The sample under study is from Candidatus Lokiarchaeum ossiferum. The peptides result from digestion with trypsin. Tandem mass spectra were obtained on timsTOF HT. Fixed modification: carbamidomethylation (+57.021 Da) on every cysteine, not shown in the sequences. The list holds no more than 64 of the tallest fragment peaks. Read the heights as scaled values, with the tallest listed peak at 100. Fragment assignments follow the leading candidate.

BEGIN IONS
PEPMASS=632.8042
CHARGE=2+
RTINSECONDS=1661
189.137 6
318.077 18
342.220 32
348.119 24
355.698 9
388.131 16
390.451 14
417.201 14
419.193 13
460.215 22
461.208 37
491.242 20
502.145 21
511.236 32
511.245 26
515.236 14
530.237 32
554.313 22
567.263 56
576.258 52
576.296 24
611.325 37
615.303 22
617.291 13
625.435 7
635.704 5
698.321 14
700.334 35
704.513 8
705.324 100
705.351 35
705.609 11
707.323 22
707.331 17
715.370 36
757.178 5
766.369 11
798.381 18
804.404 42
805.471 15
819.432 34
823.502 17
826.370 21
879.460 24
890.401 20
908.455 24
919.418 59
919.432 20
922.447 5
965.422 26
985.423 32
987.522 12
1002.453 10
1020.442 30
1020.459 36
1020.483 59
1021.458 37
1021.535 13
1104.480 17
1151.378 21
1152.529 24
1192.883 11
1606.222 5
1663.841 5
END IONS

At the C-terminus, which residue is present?
R, arginine.

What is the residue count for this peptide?
10 residues long.

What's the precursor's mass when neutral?
1263.594 Da, obtained as 2 × (m/z − 1.00728).

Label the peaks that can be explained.
576.296 y4, 705.324 y5 +E, 804.404 y6 +V, 919.432 y7 +D, 460.215 y7^2, 1020.483 y8 +T, 576.258 y9^2 +M, 461.208 b4, 826.370 b7 +VEH, 1002.453 y8-H2O, 567.263 y9-H2O^2, 798.381 a7

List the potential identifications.
IMTDVEHYTR
Confidence: 99%
Also possible: none found